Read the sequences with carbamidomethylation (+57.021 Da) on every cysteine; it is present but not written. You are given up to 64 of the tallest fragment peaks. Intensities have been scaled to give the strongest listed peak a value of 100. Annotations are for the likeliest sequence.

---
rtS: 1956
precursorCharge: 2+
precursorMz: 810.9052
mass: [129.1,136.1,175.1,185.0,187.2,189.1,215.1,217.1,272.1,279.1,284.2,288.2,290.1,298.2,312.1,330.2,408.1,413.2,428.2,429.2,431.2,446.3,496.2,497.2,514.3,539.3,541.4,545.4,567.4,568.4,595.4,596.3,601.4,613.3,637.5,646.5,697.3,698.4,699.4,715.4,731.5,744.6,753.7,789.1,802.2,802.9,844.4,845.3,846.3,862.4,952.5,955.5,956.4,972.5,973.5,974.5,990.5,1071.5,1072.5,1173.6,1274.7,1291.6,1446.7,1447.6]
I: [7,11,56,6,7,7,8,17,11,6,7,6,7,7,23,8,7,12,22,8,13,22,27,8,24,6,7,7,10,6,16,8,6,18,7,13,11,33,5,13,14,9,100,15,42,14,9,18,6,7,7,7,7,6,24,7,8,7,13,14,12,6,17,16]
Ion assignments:
175.1 y1
290.1 y2
446.3 y3
715.4 y6
862.4 y7
990.5 y8
496.2 y8^2+
545.4 y9^2+
1291.6 y11
646.5 y11^2+
753.7 y13^2+
217.1 b2
330.2 b3
431.2 b4
1446.7 b13
272.1 y2-H2O
428.2 y3-H2O
601.4 y5-NH3
697.3 y6-H2O
698.4 y6-NH3
844.4 y7-H2O
845.3 y7-NH3
972.5 y8-H2O
973.5 y8-NH3
1071.5 y9-H2O
1072.5 y9-NH3
1173.6 y10-NH3
1274.7 y11-NH3
637.5 y11-H2O^2+
744.6 y13-H2O^2+
312.1 b3-H2O
413.2 b4-H2O
514.3 b5-H2O
613.3 b6-H2O
189.1 a2
802.2 precursor-H2O^2+
699.4 y6-NH3 isotope
846.3 y7-NH3 isotope
974.5 y8-NH3 isotope
1447.6 b13 isotope
Leading candidate: DTITTVQFPGDRDR - secure
Formula: C68H109N21O25 | Theoretical neutral mass: 1619.7903 Da | Precursor error: +3.4 ppm | Explained intensity: 77% | Cleavages seen: 11 of 13 | Neutral mass: 1619.796 Da | Residues whose order the peaks leave open: P9-D11

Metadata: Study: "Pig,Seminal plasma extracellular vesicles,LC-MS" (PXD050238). The origin of the sample is Sus scrofa domesticus. Proteomics of seminal plasma extracellular vesicles from boars with extremely high or low sperm motility, to find protein biomarkers related to sperm motility. Twelve boars were studied, six per motility group. Conditions of this sample: strain: Yorkshire; material: seminal plasma extracellular vesicles; extract: ultracentrifugation-isolated vesicles, urea lysis, FASP trypsin digest. The digestion used trypsin. Acquisition details: instrument Orbitrap Fusion, fragmentation HCD. MS2 resolution: low (0.5 m/z tolerance).